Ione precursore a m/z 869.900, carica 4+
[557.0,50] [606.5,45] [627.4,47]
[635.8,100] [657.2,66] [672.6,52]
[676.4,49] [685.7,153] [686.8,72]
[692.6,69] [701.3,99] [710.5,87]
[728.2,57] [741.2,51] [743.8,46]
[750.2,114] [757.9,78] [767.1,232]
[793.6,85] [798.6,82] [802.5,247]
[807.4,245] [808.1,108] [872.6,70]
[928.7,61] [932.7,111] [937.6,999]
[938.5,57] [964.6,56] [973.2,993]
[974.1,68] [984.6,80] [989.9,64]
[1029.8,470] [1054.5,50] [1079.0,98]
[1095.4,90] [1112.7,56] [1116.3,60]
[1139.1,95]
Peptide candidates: {"LEDAEKEEEQSMLAMEDEGTVQLPLEGHYR": "high, 90%"}
Theoretical neutral mass: 3475.5759 Da; Matched intensity: 73%; Cleavages seen: 10 of 29; Neutral mass: 3475.571 Da; Order not shown by the fragments: L1-E2, D3-M12, M15-E16, G19-T20, L23-R30
Fragment ions: y9++ at 557.0, y10++ at 606.5, y12++ at 685.7, b12++ at 710.5, y13++ at 750.2, b13++ at 767.1, b14++ at 802.5, y14++ at 807.4, b16++ at 932.7, y16++ at 937.6, y17++ at 973.2, y8 at 984.6, b17++ at 989.9, y18++ at 1029.8, b18++ at 1054.5, y28+++ at 1079.0, y19++ or y9-NH3 at 1095.4, y9 at 1112.7

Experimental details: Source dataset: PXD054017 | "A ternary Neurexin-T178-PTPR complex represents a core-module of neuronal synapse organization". Organisms in this study: Mus musculus and Rattus norvegicus. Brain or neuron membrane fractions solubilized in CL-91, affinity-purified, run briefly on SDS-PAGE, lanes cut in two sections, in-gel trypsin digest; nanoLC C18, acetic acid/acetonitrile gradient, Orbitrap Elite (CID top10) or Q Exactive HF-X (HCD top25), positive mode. The sample: material: brain membrane fraction; treatment: affinity purification with anti-TAFA2; method: Orbitrap Elite, CID top10. Enzyme: trypsin. Fragmentation used: CID. The fragment scans are low resolution (about ±0.5 m/z).